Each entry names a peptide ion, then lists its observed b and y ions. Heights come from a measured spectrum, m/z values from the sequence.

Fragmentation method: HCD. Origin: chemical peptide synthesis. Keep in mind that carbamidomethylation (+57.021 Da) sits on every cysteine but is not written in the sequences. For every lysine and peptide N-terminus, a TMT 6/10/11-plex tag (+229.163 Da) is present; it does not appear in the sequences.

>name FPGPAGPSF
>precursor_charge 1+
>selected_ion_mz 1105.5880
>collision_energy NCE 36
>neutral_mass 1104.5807
[253.118:80] <y2>
[350.171:360] <y3>
[377.239:999] <b1>
[407.193:240] <y4>
[474.291:130] <b2>
[478.230:40] <y5>
[531.313:320] <b3>
[575.282:330] <y6>
[628.366:30] <b4>
[632.304:160] <y7>
[699.403:130] <b5>
[729.357:370] <y8>
[756.424:80] <b6>
END

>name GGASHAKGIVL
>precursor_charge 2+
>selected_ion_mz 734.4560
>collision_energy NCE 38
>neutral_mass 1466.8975
[231.170:30] <y2>
[287.192:70] <b1>
[344.213:60] <b2>
[415.250:110] <b3>
[502.282:150] <b4>
[534.322:370] <b7++>
[562.832:729] <b8++>
[619.375:999] <b9++>
[639.341:250] <b5>
[668.909:559] <b10++>
[710.378:180] <b6>
[758.534:150] <y5>
[829.571:140] <y6>
[1053.662:60] <y8>
[1124.699:20] <y9>
[1181.720:50] <y10>
END

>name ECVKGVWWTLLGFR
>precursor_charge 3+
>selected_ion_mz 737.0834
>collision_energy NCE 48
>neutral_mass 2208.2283
[175.119:999] <y1>
[322.187:99] <y2>
[359.213:582] <b1>
[379.209:252] <y3>
[488.289:241] <b4++>
[492.293:165] <y4>
[516.799:648] <b5++>
[519.243:648] <b2>
[566.333:746] <b6++>
[605.377:187] <y5>
[618.312:252] <b3>
[659.373:472] <b7++>
[706.425:230] <y6>
[752.413:99] <b8++>
[802.937:44] <b9++>
[892.504:176] <y7>
[975.570:88] <b4>
[1032.591:77] <b5>
[1078.583:143] <y8>
[1131.660:55] <b6>
[1177.652:44] <y9>
[1234.673:132] <y10>
END

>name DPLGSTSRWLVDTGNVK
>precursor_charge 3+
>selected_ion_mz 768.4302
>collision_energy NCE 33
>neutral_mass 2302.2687
[345.197:999] <b1>
[376.276:470] <y1>
[442.250:50] <b2>
[475.344:100] <y2>
[522.288:110] <b8++>
[555.334:100] <b3>
[589.387:50] <y3>
[612.355:80] <b4>
[615.327:20] <b9++>
[646.409:140] <y4>
[671.869:50] <b10++>
[699.387:110] <b5>
[721.404:50] <b11++>
[747.456:480] <y5>
[752.428:20] <y11++>
[778.917:310] <b12++>
[800.435:60] <b6>
[802.952:10] <y12++>
[829.441:20] <b13++>
[846.468:30] <y13++>
[862.483:200] <y6>
[874.978:50] <y14++>
[887.467:50] <b7>
[914.973:60] <b15++>
[931.520:30] <y15++>
[961.552:120] <y7>
[964.507:30] <b16++>
[980.047:450] <y16++>
[1043.568:30] <b8>
[1260.715:50] <y9>
[1556.827:40] <b12>
END

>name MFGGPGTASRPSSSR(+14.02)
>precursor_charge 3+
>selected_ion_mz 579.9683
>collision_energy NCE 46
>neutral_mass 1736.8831
[189.135:689] <y1>
[274.145:70] <y5++>
[276.167:70] <y2>
[361.211:450] <b1>
[363.199:90] <y3>
[395.712:40] <y7++>
[431.230:80] <y8++>
[450.231:170] <y4>
[508.279:220] <b2>
[510.265:30] <y10++>
[547.283:879] <y5>
[558.791:50] <y11++>
[565.301:330] <b3>
[587.302:20] <y12++>
[615.813:70] <y13++>
[622.322:999] <b4>
[689.347:80] <y14++>
[775.385:30] <b14++>
[776.396:170] <b6>
[877.444:60] <b7>
END

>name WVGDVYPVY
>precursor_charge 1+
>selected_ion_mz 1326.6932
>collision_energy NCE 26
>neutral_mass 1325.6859
[378.202:30] <y3>
[416.250:60] <b1>
[515.318:100] <b2>
[541.266:20] <y4>
[572.339:30] <b3>
[687.366:370] <b4>
[786.435:440] <b5>
[911.451:10] <y8>
[949.498:999] <b6>
[1046.551:50] <b7>
[1145.619:210] <b8>
END

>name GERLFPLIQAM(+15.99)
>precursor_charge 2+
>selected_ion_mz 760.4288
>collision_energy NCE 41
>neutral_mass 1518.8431
[166.053:480] <y1>
[237.090:260] <y2>
[416.234:90] <b2>
[416.748:160] <b5++>
[465.274:569] <b6++>
[521.816:999] <b7++>
[572.335:190] <b3>
[578.358:579] <b8++>
[642.387:509] <b9++>
[677.906:70] <b10++>
[685.419:110] <b4>
[832.488:180] <b5>
[929.541:90] <b6>
[1042.625:679] <b7>
[1155.709:270] <b8>
[1283.767:100] <b9>
END

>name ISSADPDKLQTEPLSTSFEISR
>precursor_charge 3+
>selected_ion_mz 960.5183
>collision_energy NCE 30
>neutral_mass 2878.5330
[175.119:70] <y1>
[262.151:30] <y2>
[343.254:190] <b1>
[375.235:70] <y3>
[430.286:60] <b2>
[504.278:10] <y4>
[517.318:50] <b3>
[588.355:50] <b4>
[636.864:120] <b8++>
[651.346:10] <y5>
[693.406:100] <b9++>
[703.382:999] <b5>
[738.378:30] <y6>
[757.435:150] <b10++>
[807.959:80] <b11++>
[839.426:30] <y7>
[872.480:280] <b12++>
[915.462:240] <b7>
[921.006:20] <b13++>
[926.458:50] <y8>
[977.549:70] <b14++>
[983.046:400] <y15++>
[1021.065:20] <b15++>
[1039.542:10] <y9>
[1040.560:40] <y16++>
[1071.588:20] <b16++>
[1089.086:909] <y17++>
[1115.104:10] <b17++>
[1136.595:370] <y10>
[1146.600:30] <y18++>
[1225.634:30] <y20++>
[1253.160:40] <b19++>
[1265.637:80] <y11>
[1269.150:130] <y21++>
[1309.702:20] <b20++>
[1353.218:60] <b21++>
[1366.685:120] <y12>
[1494.743:90] <y13>
[1607.828:50] <y14>
END